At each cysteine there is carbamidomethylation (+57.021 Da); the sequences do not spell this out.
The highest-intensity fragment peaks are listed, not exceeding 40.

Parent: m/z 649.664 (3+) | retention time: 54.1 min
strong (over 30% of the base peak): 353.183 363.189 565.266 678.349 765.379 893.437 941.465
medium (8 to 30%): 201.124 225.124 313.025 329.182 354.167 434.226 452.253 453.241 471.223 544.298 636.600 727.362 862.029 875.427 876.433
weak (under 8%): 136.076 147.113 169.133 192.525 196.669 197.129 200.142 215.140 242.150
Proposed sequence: ELQVLDGAN(deam)IQSIMASEK [85%]; ELQVLDGANIQSIMASEK picked at isotope +1 [5%]
Intensity explained: 81% | Protein: Exocyst complex component 1 (EXOC1, Q9NV70) | Species: Homo sapiens | Stretches of unproven order: E1-N9, S16-E17
Identified fragments, taking the likeliest candidate:
| m/z | ion |
|---|---|
| 147.113 | y1+ |
| 363.189 | y3+ |
| 434.226 | y4+ |
| 565.266 | y5+ |
| 678.349 | y6+ |
| 765.379 | y7+ |
| 893.437 | y8+ |
| 941.465 | b9+ |
| 875.427 | y8-H2O+ |
| 225.124 | b2-H2O+ |
| 353.183 | b3-H2O+ |
| 354.167 | b3-NH3+ |
| 452.253 | b4-H2O+ |
| 453.241 | b4-NH3+ |
| 215.140 | a2+ |
| 201.124 | internal SI |
| 242.150 | internal LQ |
| 329.182 | internal IQS |

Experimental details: The sample analysed here came from Homo sapiens. The digest was prepared with trypsin. The method of fragmentation was HCD.